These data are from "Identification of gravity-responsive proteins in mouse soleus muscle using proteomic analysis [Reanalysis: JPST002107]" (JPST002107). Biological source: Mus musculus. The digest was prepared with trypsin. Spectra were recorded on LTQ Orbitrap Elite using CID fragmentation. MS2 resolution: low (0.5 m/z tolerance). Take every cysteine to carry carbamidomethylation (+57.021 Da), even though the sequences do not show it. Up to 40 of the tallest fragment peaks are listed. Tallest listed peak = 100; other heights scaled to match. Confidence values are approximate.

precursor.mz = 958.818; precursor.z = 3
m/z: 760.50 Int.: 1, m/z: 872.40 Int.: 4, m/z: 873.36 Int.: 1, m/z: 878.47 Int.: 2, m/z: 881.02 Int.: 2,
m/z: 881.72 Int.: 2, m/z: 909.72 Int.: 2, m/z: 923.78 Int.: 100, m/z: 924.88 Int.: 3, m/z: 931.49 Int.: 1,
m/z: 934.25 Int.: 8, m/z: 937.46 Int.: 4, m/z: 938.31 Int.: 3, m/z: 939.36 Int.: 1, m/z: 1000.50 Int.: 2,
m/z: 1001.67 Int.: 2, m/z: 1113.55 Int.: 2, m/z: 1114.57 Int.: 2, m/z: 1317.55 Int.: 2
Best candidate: AGIPKEEVKEVYM[Oxidation]GNVIQGGEGQAPTR as its M+1 isotope
Confidence in the match: 45%
Observed mass: 2873.432 Da (M+1 peak)
Peak identities: 872.40 = y9, 1000.50 = y10, 881.02 = b16++, 937.46 = b17++, 873.36 = y9 isotope